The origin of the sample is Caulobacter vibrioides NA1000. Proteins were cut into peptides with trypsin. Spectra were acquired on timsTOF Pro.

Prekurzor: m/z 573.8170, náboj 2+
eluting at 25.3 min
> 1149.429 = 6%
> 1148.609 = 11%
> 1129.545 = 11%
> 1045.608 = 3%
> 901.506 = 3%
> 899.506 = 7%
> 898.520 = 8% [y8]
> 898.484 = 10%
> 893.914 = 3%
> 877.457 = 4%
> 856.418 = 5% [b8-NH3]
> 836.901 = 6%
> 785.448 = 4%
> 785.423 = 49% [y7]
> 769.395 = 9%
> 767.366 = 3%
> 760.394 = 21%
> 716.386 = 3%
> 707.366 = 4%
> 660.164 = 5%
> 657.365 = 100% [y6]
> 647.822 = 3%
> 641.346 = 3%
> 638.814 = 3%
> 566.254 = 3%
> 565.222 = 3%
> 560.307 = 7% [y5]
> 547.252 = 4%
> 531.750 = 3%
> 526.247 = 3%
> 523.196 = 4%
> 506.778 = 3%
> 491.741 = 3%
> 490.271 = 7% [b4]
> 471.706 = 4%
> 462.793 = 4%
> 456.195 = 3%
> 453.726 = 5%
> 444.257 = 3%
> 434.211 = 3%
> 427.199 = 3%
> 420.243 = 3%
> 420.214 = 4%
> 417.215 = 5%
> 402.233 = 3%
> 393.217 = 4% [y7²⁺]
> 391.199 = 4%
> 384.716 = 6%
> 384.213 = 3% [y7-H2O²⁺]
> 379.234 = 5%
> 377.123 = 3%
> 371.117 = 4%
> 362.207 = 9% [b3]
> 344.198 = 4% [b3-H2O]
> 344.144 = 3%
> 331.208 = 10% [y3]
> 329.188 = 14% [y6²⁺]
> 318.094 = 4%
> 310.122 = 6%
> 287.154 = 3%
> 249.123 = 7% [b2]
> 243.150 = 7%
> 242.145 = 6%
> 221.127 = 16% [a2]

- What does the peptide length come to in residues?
  10 residues.

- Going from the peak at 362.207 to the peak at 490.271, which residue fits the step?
  With a residue mass of 128.059, glutamine (Q) matches the gap of 128.064.

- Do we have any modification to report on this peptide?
  No modifications to list.

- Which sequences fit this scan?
  1) TFIQPTQGVR 99%